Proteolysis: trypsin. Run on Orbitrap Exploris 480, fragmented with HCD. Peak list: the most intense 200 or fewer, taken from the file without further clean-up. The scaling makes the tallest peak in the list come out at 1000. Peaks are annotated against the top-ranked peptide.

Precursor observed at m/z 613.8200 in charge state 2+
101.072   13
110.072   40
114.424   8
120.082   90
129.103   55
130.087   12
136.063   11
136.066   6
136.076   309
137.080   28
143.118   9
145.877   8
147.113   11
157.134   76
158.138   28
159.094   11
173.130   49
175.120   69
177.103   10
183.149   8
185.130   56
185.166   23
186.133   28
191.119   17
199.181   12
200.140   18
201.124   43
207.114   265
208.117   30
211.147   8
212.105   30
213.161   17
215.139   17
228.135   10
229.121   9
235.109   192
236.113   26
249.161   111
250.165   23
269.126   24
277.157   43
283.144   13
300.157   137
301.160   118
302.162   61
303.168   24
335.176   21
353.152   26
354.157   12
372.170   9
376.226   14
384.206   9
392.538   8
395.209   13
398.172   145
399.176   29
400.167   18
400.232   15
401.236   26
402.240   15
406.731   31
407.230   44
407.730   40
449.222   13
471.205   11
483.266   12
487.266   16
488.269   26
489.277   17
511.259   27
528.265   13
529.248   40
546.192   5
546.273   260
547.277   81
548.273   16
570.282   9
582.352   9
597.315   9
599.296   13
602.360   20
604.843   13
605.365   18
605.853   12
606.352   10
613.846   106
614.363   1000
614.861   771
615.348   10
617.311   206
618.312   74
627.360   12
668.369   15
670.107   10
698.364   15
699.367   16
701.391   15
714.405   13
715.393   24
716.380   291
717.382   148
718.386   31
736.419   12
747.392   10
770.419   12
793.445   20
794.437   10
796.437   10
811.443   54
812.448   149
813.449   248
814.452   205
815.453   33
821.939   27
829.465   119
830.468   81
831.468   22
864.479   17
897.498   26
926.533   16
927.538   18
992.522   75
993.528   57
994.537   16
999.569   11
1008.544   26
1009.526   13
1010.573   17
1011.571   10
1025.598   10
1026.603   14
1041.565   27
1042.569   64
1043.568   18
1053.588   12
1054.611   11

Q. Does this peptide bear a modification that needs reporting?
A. Nope.

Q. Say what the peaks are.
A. y1 = 147.113; y3 = 335.176; y4 = 449.222; y5 = 546.273; y6 = 617.311; y7 = 716.380; y8 = 829.465; y9 = 992.522; b2 = 235.109; b3 = 398.172; b4 = 511.259; y1-H2O = 129.103; y1-NH3 = 130.087; y5-NH3 = 529.248; a2 = 207.114; a4 = 483.266; internal IV-CO = 185.166; internal PN = 212.105; internal IV = 213.161; internal YI-CO = 249.161; internal PNG = 269.126; internal YI = 277.157; internal YIV = 376.226; internal PNGM = 400.167; imm. F = 120.082; imm. Y = 136.076; imm. Y iso1 = 137.080; a2 iso1 = 208.117; b2 iso1 = 236.113; internal YI-CO iso1 = 250.165; b3 iso1 = 399.176; y5 iso1 = 547.277; y6 iso1 = 618.312; y7 iso1 = 717.382; y7 iso2 = 718.386; y8 iso1 = 830.468; y8 iso2 = 831.468; y9 iso1 = 993.528; y9 iso2 = 994.537

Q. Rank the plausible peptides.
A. SFYIVAPNGMK (almost certain)
Another precursor seems to contribute: ALDLPNLSPGAR/2 at m/z 612.34, with y1 = 175.120; b2 = 185.130; b3 = 300.157; y4 = 400.232; y5 = 487.266; y8 = 811.443